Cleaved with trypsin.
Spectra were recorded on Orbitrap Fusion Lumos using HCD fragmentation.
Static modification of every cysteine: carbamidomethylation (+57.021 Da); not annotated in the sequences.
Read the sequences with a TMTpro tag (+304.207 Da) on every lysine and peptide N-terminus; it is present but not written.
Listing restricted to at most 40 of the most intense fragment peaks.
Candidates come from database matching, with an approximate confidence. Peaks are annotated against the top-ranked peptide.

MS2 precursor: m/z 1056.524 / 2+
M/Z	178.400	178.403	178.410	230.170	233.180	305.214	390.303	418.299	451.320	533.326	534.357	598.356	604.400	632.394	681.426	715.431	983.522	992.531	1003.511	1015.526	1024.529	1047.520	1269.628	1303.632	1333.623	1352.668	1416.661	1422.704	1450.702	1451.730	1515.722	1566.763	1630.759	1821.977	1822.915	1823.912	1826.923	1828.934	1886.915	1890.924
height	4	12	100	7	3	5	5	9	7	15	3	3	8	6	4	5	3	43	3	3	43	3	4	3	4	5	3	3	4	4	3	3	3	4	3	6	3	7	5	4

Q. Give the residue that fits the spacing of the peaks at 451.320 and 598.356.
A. The observed gap, 147.036, agrees with the residue mass of methionine (M) with oxidation, 147.035.

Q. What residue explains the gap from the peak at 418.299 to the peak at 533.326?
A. That is a gap of 115.027, so it matches aspartate (D) (residue mass 115.027).

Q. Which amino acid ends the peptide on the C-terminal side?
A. K, that is, lysine.

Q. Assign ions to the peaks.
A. 451.320 = y1, 598.356 = y2, 1003.511 = y5, 1333.623 = y9, 418.299 = b1, 533.326 = b2, 632.394 = b3, 534.357 = y2-CH4SO, 681.426 = y3-CH4SO, 1269.628 = y9-CH4SO, 1416.661 = y10-CH4SO, 1630.759 = y12-CH4SO, 715.431 = b4-CH4SO, 1303.632 = b10-CH4SO, 1450.702 = b11-CH4SO, 390.303 = a1, 604.400 = a3, 1024.529 = precursor-CH4SO^2, 1047.520 = precursor-H2O^2, 305.214 = whole tag

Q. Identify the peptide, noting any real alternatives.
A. IDVM(ox)GGSEEEFM(ox)K
Estimated confidence: confident

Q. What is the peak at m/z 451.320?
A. The peak at m/z 451.320 belongs to y1, i.e. the last residue (K), charge 1+.